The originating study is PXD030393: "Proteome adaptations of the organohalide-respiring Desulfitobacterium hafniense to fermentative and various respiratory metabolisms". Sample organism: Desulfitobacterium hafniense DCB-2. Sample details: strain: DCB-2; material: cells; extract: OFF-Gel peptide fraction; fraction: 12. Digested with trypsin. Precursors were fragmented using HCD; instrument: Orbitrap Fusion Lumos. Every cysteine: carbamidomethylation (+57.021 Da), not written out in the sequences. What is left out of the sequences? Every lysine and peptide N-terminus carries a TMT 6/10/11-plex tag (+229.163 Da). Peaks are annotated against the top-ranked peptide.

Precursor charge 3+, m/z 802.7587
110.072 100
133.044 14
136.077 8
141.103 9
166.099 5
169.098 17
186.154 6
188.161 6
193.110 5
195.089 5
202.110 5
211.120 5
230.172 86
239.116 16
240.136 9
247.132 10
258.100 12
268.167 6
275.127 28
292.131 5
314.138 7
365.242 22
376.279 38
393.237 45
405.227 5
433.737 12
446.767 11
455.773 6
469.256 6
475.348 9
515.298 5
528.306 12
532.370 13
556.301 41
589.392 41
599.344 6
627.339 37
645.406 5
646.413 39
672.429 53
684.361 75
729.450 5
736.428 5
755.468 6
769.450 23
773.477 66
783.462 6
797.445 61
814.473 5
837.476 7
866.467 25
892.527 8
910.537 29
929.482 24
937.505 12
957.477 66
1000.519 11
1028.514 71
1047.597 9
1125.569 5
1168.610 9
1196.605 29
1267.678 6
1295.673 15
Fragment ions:
- 376.279: y1+
- 475.348: y2+
- 532.370: y3+
- 589.392: y4+
- 736.428: y5+
- 837.476: y6+
- 393.237: b1+
- 556.301: b2+
- 627.339: b3+
- 684.361: b4+
- 797.445: b5+
- 957.477: b6+
- 1028.514: b7+
- 1125.569: b8+
- 1196.605: b9+
- 1295.673: b10+
- 672.429: y5-CH4SO+
- 773.477: y6-CH4SO+
- 910.537: y7-CH4SO+
- 1047.597: y8-CH4SO+
- 365.242: a1+
- 528.306: a2+
- 599.344: a3+
- 769.450: a5+
- 929.482: a6+
- 1000.519: a7+
- 1168.610: a9+
- 1267.678: a10+
- 141.103: int(AP-CO)
- 169.098: int(AP)
- 211.120: int(HT-CO)
- 239.116: int(HT)
- 240.136: int(APA)
- 247.132: int(HH-CO)
- 268.167: int(PAV)
- 275.127: int(HH)
- 292.131: int(YAG)
- 405.227: int(PAVH)
- 110.072: immonium H
- 133.044: immonium C(cam)
- 136.077: immonium Y
- 230.172: intact tag
Leading candidate: YYAGLCAPAVHHTM(ox)GGVK
Posterior probability: 99%
Alternatives: -
Theoretical neutral mass: 2405.2390 Da; Error: +6.3 ppm; Share of listed intensity explained: 85%; Taxon: Desulfitobacterium hafniense; Measured neutral mass: 2405.254 Da